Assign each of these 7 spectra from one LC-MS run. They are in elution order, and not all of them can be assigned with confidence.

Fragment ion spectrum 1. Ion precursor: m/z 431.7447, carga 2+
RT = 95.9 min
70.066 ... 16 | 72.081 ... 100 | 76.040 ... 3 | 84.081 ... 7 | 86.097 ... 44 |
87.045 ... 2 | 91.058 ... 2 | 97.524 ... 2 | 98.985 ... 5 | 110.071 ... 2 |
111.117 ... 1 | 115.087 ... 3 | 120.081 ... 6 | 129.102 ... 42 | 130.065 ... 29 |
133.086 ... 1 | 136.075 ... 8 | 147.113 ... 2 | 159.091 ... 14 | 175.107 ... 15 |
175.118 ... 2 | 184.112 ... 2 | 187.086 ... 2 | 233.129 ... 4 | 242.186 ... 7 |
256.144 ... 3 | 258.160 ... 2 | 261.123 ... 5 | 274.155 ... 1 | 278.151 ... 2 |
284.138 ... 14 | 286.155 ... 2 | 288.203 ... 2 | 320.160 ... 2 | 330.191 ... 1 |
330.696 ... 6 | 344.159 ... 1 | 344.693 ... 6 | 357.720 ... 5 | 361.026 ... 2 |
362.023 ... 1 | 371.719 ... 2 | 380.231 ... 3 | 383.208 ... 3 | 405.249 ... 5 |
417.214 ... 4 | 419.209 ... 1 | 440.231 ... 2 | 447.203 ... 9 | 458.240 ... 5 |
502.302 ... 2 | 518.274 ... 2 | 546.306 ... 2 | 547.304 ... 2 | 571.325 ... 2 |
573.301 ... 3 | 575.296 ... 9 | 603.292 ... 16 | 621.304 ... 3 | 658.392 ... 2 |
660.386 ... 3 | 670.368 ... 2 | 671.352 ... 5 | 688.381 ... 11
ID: LKYPWVG (0.90)
Bonds covered: 5 of 6 | Residues the ladder does not order: L1-K2
Peaks accounted for: 70.07 -> imm P, 72.08 -> imm V, 76.04 -> y1+, 84.08 -> imm K-NH3, 86.10 -> imm L/I, 136.08 -> imm Y, 159.09 -> imm W, 175.11 -> y2+, 233.13 -> internal YP-CO, 242.19 -> b2+, 256.14 -> internal PW-CO, 258.16 -> internal WV-CO, 261.12 -> internal YP, 284.14 -> internal PW, 286.16 -> internal WV, 344.69 -> b5++, 383.21 -> internal PWV, 405.25 -> b3+, 440.23 -> y4-H2O+, 447.20 -> internal YPW, 458.24 -> y4+, 502.30 -> b4+, 575.30 -> internal KYPW, 621.30 -> y5+, 660.39 -> a5+, 670.37 -> b5-H2O+, 671.35 -> b5-NH3+, 688.38 -> b5+

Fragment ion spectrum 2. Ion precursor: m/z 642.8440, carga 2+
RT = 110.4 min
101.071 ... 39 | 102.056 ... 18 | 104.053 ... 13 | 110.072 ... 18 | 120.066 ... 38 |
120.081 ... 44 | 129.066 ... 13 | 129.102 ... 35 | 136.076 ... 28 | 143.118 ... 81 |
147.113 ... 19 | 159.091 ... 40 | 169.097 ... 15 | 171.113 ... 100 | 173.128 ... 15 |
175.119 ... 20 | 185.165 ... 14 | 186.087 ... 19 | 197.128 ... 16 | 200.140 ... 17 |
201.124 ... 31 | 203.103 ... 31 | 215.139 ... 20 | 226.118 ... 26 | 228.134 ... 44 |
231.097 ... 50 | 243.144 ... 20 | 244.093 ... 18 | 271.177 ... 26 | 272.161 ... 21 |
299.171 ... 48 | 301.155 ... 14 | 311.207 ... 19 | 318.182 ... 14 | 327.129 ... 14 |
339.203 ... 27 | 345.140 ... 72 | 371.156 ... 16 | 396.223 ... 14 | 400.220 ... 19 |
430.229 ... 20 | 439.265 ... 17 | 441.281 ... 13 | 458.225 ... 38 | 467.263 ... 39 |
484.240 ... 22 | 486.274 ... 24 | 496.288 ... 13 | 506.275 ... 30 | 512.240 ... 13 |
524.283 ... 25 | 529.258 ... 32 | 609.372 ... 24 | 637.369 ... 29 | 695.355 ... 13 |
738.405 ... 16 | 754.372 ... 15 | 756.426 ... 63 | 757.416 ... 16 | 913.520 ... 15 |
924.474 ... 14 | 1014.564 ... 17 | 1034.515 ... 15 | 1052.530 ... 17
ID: TENLAPAGLGAGLT (0.99)
Bonds covered: 8 of 13 | Residues the ladder does not order: T1-E2, P6-G8, L9-G10, A11-G12
Peaks accounted for: 102.06 -> y1-H2O+, 120.07 -> y1+, 186.09 -> internal GAG, 203.10 -> a2+, 215.14 -> y2-H2O+, 226.12 -> internal PAG, 228.13 -> internal GLG, 231.10 -> b2+, 272.16 -> y3-H2O+, 299.17 -> internal NLA, 327.13 -> b3-H2O+, 339.20 -> internal PAGL, 345.14 -> b3+, 396.22 -> internal NLAP, 400.22 -> y5-H2O+, 430.23 -> a4+, 458.23 -> b4+, 467.26 -> internal PAGLGA, 512.24 -> b5-NH3+, 529.26 -> b5+, 738.41 -> y9-H2O+, 754.37 -> b8+, 756.43 -> y9+, 924.47 -> b10+, 1034.52 -> b12-H2O+, 1052.53 -> b12+

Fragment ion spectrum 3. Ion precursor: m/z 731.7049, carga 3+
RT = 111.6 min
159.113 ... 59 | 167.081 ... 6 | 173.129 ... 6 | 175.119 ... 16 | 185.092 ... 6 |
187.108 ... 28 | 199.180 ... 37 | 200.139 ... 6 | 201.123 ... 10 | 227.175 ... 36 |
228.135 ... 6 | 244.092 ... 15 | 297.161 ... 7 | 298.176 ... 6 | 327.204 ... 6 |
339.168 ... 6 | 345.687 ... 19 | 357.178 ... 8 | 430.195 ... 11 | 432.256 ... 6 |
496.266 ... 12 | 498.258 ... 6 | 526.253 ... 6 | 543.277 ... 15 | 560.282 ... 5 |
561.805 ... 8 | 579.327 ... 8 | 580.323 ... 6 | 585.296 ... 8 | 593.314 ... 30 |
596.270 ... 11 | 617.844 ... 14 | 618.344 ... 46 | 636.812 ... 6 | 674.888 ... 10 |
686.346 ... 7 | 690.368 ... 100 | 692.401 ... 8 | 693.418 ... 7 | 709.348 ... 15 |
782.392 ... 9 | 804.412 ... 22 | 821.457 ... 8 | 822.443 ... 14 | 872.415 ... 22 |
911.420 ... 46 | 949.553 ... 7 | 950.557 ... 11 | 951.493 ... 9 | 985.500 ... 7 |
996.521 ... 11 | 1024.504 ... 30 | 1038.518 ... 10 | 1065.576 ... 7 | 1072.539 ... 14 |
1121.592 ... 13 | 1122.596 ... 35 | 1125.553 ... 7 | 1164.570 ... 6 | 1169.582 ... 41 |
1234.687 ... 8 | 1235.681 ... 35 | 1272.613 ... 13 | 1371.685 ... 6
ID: VRPANDEELPSLYIEEYR (0.90)
Bonds covered: 8 of 17 | Residues the ladder does not order: V1-E8, E15-Y17
Peaks accounted for: 175.12 -> y1+, 298.18 -> internal LPS, 585.30 -> y9++, 596.27 -> y4+, 709.35 -> y5+, 872.42 -> y6+, 911.42 -> b8+, 985.50 -> y7+, 1024.50 -> b9+, 1072.54 -> y8+, 1169.58 -> y9+

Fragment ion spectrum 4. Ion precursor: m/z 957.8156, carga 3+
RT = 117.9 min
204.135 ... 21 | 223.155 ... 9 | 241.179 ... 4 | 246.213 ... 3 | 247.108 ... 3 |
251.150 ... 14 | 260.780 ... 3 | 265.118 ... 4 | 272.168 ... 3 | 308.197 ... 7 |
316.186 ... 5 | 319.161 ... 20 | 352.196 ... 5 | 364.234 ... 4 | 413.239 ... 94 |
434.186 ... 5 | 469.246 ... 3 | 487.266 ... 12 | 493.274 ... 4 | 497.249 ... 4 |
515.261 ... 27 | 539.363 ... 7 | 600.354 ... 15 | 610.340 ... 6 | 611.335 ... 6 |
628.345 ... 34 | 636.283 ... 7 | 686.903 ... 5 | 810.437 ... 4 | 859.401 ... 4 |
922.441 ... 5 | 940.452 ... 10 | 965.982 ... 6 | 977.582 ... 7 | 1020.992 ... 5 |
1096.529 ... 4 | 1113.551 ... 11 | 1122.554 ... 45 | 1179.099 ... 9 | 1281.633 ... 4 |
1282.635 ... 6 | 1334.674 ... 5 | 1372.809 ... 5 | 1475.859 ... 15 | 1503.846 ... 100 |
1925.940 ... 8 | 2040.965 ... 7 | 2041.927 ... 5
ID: YTIHLPTDISEIRPGQDVTVTTDN[+0.9840]GK (0.90)
Bonds covered: 8 of 25 | Residues the ladder does not order: Y1-T2, I3-H4, P6-D8, I9-V20, G25-K26
Peaks accounted for: 204.14 -> y2+, 247.11 -> b2-H2O+, 265.12 -> b2+, 319.16 -> y3+, 352.20 -> internal TIH, 364.23 -> internal IHL, 434.19 -> y4+, 487.27 -> a4+, 497.25 -> b4-H2O+, 515.26 -> b4+, 600.35 -> a5+, 610.34 -> b5-H2O+, 628.35 -> b5+, 636.28 -> y6+, 965.98 -> y18++, 1113.55 -> y21-H2O++, 1122.55 -> y21++, 1179.10 -> y22++

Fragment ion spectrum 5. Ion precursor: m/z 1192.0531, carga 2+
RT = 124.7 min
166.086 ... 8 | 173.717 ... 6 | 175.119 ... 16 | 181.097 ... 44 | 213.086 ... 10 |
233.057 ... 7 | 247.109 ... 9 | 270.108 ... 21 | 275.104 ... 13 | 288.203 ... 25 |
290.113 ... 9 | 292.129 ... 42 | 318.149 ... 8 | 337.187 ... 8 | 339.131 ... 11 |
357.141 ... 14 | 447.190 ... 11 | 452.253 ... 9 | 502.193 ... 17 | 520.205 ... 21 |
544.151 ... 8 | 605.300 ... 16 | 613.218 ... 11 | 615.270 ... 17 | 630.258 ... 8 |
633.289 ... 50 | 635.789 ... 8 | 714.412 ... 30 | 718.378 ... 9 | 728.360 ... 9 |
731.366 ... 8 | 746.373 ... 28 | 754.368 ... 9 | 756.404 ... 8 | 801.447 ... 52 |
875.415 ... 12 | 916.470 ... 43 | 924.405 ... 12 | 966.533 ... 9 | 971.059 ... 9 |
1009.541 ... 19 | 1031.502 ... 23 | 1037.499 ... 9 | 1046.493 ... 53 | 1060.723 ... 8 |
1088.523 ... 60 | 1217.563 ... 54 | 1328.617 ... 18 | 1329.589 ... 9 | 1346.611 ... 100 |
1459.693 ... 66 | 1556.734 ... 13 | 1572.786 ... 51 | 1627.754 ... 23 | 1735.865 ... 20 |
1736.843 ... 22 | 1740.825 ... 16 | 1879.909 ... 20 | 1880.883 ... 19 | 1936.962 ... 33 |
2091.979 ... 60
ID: YQPDGSYLIEEGN[+0.9840]DSPSLELR (0.99)
Bonds covered: 14 of 20 | Residues the ladder does not order: Y1-Q2, P3-D4, G5-S6, P16-E19
Peaks accounted for: 175.12 -> y1+, 213.09 -> internal PD, 270.11 -> internal PDG, 275.10 -> b2-NH3+, 288.20 -> y2+, 292.13 -> b2+, 357.14 -> internal PDGS, 520.21 -> internal PDGSY, 630.26 -> b6-H2O+, 633.29 -> internal PDGSYL, 714.41 -> y6+, 801.45 -> y7+, 916.47 -> y8+, 924.41 -> b8+, 1031.50 -> y9+, 1037.50 -> b9+, 1046.49 -> y19++, 1088.52 -> y10+, 1217.56 -> y11+, 1328.62 -> y12-H2O+, 1329.59 -> y12-NH3+, 1346.61 -> y12+, 1459.69 -> y13+, 1572.79 -> y14+, 1735.87 -> y15+, 1879.91 -> y17+, 2091.98 -> y19+

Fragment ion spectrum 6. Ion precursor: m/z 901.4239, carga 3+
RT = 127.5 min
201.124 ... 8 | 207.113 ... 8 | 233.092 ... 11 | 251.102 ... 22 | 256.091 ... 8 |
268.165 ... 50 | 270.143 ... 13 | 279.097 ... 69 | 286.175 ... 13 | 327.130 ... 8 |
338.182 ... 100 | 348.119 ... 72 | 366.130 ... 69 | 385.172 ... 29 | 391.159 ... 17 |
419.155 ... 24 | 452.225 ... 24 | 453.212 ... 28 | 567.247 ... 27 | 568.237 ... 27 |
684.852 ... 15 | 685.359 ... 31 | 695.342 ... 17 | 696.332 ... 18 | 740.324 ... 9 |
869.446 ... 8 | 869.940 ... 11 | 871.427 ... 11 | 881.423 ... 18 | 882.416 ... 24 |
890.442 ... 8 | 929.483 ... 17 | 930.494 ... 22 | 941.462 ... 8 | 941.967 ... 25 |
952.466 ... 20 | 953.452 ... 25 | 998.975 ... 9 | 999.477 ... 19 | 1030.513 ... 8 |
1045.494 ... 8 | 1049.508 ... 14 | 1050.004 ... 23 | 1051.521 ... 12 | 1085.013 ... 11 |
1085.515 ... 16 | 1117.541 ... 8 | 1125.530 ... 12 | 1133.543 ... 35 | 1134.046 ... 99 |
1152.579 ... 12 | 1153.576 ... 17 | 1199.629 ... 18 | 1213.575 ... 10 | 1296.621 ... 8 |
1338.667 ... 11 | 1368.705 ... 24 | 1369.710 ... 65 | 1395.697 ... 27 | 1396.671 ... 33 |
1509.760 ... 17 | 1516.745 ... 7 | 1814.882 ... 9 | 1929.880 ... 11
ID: YDSAPATDGSGTALGWTVAWKNN[+0.9840]YR (0.70); or YDSAPATDGSGTALGWTVAWKN[+0.9840]NYR (0.25)
Positional isomers that this scan does not fully resolve.
Peaks accounted for (best match): 201.12 -> internal TV, 251.10 -> a2+, 268.17 -> internal TAL-H2O, 270.14 -> internal PAT, 279.10 -> b2+, 286.18 -> internal TAL, 338.18 -> y2+, 348.12 -> b3-H2O+, 366.13 -> b3+, 385.17 -> internal PATD, 419.16 -> b4-H2O+, 453.21 -> y3+, 567.25 -> y4+, 695.34 -> y5+, 869.45 -> y15++, 881.42 -> y6+, 941.46 -> y17++, 952.47 -> y7+, 998.98 -> y18++, 999.48 -> y18++ iso1, 1049.51 -> y19++, 1050.00 -> y19++ iso1, 1051.52 -> y8+, 1085.01 -> y20++, 1085.52 -> y20++ iso1, 1125.53 -> b22++, 1133.54 -> y21++, 1152.58 -> y9+, 1338.67 -> y10+, 1395.70 -> y11+

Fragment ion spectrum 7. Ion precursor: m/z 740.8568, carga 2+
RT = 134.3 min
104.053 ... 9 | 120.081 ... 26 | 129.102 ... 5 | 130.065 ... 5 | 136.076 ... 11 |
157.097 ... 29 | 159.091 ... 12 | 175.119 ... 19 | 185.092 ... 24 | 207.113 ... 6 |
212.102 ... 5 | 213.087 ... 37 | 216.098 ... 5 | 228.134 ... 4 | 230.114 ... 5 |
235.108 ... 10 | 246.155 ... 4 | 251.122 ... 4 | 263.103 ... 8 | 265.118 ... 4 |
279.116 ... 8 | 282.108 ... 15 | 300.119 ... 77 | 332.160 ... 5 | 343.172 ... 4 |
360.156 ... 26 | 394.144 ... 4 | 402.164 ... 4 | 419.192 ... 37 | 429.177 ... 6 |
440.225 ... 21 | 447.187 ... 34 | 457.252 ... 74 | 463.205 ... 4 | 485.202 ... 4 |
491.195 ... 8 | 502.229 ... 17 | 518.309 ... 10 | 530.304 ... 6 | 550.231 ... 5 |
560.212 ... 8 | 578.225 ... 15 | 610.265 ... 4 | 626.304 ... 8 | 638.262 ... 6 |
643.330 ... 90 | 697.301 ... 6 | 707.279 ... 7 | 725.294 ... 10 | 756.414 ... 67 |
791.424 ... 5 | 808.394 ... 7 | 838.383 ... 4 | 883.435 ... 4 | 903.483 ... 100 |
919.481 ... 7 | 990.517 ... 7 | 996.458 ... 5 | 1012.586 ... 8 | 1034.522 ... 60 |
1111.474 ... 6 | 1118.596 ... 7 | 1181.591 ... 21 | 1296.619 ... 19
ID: SPDFMFIWPNAR (0.99)
Bonds covered: 9 of 11 | Residues the ladder does not order: S1-P2, P9-N10
Peaks accounted for: 104.05 -> imm M, 120.08 -> imm F, 157.10 -> a2+, 159.09 -> imm W, 175.12 -> y1+, 185.09 -> b2+, 212.10 -> internal PN, 213.09 -> internal PD, 235.11 -> internal DF-CO, 246.16 -> y2+, 251.12 -> internal FM-CO, 263.10 -> internal DF, 279.12 -> internal FM, 282.11 -> b3-H2O+, 300.12 -> b3+, 343.17 -> y3-NH3+, 360.16 -> internal PDF, 394.14 -> internal DFM, 419.19 -> a4+, 429.18 -> b4-H2O+, 440.23 -> y4-NH3+, 447.19 -> b4+, 457.25 -> y4+, 491.20 -> internal PDFM, 550.23 -> a5+, 560.21 -> b5-H2O+, 578.23 -> b5+, 626.30 -> y5-NH3+, 638.26 -> internal PDFMF, 643.33 -> y5+, 697.30 -> a6+, 707.28 -> b6-H2O+, 725.29 -> b6+, 756.41 -> y6+, 838.38 -> b7+, 903.48 -> y7+, 1034.52 -> y8+, 1181.59 -> y9+, 1296.62 -> y10+

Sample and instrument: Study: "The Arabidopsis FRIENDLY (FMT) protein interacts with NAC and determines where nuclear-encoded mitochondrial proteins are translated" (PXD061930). The biological material was derived from Arabidopsis thaliana. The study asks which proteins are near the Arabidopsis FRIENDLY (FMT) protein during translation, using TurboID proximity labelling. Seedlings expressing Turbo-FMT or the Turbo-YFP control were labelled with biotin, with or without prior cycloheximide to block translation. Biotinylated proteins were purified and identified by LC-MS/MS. The digest was prepared with trypsin. Data were collected on Q Exactive Plus.